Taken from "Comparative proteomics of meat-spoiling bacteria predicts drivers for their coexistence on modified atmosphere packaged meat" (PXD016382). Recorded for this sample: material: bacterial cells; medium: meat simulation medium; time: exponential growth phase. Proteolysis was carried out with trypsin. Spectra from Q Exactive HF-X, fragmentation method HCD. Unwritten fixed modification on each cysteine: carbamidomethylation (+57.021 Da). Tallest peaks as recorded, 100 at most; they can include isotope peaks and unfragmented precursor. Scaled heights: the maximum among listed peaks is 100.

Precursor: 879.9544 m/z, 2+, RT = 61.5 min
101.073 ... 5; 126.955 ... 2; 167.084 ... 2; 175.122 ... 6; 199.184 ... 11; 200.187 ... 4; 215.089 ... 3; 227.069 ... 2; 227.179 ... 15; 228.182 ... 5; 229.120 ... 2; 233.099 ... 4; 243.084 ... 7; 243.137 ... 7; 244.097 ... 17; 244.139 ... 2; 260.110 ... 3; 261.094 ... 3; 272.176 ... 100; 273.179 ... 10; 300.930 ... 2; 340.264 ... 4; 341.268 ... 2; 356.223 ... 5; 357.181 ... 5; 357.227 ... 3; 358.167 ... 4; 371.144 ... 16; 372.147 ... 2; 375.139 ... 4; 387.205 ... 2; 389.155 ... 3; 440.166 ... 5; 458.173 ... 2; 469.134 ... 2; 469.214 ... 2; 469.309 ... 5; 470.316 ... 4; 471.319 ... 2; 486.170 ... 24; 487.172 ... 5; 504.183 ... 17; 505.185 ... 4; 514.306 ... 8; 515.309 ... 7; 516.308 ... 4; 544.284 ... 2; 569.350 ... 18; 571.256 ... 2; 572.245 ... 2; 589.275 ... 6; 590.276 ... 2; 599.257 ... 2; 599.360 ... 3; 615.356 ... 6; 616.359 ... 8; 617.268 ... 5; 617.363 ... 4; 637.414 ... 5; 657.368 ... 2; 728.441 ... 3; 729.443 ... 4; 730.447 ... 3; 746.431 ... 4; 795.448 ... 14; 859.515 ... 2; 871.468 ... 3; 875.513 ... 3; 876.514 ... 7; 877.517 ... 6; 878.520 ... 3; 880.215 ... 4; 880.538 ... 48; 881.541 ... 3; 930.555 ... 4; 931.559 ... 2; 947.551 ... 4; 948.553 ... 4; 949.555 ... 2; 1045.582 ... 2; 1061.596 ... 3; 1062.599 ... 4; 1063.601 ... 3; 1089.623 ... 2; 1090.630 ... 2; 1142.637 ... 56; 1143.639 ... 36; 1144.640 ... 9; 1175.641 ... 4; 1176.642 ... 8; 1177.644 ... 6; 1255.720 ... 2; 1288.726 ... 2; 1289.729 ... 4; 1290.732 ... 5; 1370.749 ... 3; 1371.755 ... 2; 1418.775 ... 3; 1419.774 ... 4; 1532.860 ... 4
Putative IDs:
1. EMQDIPDALFIVDPR | almost certain, 99%
Chemical formula: C78H123N19O25S | Theoretical neutral mass: 1757.8658 Da | Intensity explained: 54% | Backbone bonds with an ion: 12 of 14 | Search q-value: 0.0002 | Source protein: Small ribosomal subunit protein uS2 (rpsB, A0A1D2K665) | Organism: Brochothrix thermosphacta | Precursor neutral mass: 1757.894 Da | Residues whose order the peaks leave open: E1-M2, I11-V12
Assignments:
y(2) 272.176
y(10) 1142.637
y(10) M+1 1143.639
b(4)-H2O 486.170
b(4) 504.183
internal QD 244.097
b(3)-H2O 371.144
y(2) M+1 273.179
y(10) M+2 1144.640
b(2)-H2O 243.084
a(5) 589.275
y(1) 175.122
immonium Q 101.073
b(4)-H2O M+1 487.172
internal QDI 357.181
b(5) 617.268
y(8) 930.555
internal MQD 375.139
y(6) 746.431
b(4) M+1 505.185
a(2) 233.099
y(5) 599.360
b(2) 261.094
b(3) 389.155
internal MQ 260.110
y(12) 1370.749
y(12) M+1 1371.755
y(8) M+1 931.559
y(3) 387.205
y(11) 1255.720
b(3)-H2O M+1 372.147
internal PDALF 544.284
a(5) M+1 590.276
b(5)-H2O 599.257
y(7) 859.515
y(9) 1045.582
internal PDALFI 657.368
internal DI 229.120